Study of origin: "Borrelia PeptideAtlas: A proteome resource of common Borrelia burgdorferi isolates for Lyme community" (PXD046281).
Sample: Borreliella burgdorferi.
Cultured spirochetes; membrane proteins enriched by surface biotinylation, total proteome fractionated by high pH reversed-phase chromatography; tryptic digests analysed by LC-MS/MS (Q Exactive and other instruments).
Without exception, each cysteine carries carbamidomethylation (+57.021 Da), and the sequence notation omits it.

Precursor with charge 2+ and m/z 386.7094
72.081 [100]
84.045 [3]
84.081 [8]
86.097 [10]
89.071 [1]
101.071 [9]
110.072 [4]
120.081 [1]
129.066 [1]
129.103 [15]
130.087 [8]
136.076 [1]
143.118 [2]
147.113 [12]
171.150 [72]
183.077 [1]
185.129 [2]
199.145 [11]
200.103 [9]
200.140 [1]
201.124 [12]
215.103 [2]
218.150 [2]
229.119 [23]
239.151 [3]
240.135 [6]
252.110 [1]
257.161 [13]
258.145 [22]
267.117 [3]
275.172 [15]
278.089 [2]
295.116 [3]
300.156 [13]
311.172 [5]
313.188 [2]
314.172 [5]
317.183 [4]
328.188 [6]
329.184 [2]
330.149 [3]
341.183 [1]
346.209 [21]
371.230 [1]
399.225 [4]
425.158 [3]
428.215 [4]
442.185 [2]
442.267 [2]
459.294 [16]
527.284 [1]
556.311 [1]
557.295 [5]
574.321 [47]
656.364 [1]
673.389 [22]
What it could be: {"[Acetyl]-GLDVAQK": "90%"}
Monoisotopic mass: 771.4127 Da
Error: -10.9 ppm
Bond coverage: 4 of 6
Residues whose order the peaks leave open: L2-V4
Peak assignments: y1 at 147.11 | y2 at 275.17 | y3 at 346.21 | y6 at 673.39 | y1-H2O at 129.10 | y1-NH3 at 130.09 | y2-H2O at 257.16 | y2-NH3 at 258.15 | y3-NH3 at 329.18 | y6-NH3 at 656.36 | y6-H2O++ at 328.19 | a2 at 185.13 | a3 at 300.16 | AQ internal at 200.10 | LD-CO internal at 201.12 | DV internal at 215.10 | LD internal at 229.12 | LDVA internal at 399.23 | Imm-V at 72.08 | Imm-Q-NH3 at 84.05 | Imm-K-NH3 at 84.08 | Imm-L/I at 86.10 | Imm-Q at 101.07